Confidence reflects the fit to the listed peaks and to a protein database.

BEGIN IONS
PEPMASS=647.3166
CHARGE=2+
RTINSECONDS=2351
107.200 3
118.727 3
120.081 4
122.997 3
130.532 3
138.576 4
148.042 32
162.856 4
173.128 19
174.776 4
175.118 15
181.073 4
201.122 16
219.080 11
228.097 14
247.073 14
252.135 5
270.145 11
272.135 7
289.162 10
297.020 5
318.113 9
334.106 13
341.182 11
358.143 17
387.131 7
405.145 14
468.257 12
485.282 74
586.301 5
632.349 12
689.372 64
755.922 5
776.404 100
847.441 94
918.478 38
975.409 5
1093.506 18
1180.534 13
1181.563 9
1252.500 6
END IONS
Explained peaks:
175.118 y1 +R
776.404 y6
847.441 y7 +A
247.073 b2 +(ac)-M(ox)G
334.106 b3 +S
219.080 a2
Candidate peptides:
1. (ac)-M(ox)GSIALQSWSR	95%
Modifications: acetylation on the N-terminus and oxidation on M1; Formula: C55H88N16O18S; Mass error: +0.3 ppm; Intensity explained: 34%; Bonds covered: 5 of 10; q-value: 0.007; Neutral mass: 1292.619 Da; Order not shown by the fragments: M1-G2, L6-S10

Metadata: Taxon: Arabidopsis thaliana. Conditions of this sample: material: seedlings; time: 1 week old; genotype: gyf-1 complemented with pGYF1-GYF1-GFP; treatment: GFP-Trap pull-down; extract: GFP-Trap immunoprecipitate, on-bead digest. Proteins were subjected to digestion with trypsin. Spectra were acquired by HCD fragmentation; the instrument was Orbitrap Eclipse.